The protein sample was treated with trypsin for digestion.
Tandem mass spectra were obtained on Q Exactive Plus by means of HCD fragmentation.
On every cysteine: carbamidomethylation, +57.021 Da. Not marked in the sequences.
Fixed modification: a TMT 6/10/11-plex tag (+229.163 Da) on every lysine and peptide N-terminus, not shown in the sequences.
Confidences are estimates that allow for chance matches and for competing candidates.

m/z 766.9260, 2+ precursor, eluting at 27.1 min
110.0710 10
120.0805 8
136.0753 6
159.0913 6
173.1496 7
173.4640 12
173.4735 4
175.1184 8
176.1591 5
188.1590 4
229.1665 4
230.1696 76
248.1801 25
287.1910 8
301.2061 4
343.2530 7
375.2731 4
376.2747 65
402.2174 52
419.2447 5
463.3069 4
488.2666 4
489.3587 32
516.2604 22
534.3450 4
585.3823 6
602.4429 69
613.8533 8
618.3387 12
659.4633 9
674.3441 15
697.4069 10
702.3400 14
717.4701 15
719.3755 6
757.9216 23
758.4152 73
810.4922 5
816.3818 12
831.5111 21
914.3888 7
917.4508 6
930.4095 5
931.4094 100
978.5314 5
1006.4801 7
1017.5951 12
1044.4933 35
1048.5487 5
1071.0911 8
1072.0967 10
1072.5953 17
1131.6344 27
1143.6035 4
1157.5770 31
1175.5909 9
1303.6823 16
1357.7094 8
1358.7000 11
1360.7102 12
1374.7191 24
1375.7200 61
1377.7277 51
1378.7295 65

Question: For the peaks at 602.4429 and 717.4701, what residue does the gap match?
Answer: The gap equals 115.0272 and corresponds to aspartate (D), which has a residue mass of 115.0269.

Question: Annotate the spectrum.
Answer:
931.4094 → b6
230.1696 → tag ion
758.4152 → precursor-NH3++
602.4429 → y3
376.2747 → y1
402.2174 → b2
1044.4933 → b7
489.3587 → y2
1157.5770 → b8
1131.6344 → y7
757.9216 → precursor-H2O++
516.2604 → b3
831.5111 → y5
674.3441 → a4
717.4701 → y4
702.3400 → b4
1017.5951 → y6
816.3818 → b5
287.1910 → b1
914.3888 → b6-NH3
159.0913 → Imm-W
488.2666 → a3

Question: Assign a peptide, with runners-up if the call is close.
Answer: GDNWNDLLK
Match confidence: 0.99
Next best: none

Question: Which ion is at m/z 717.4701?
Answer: m/z 717.4701 is labelled y4, which refers to the last 4 residues (DLLK), charge 1+.

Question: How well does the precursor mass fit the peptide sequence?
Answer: By calculation the m/z is 766.9273, which means an error of -1.7 ppm.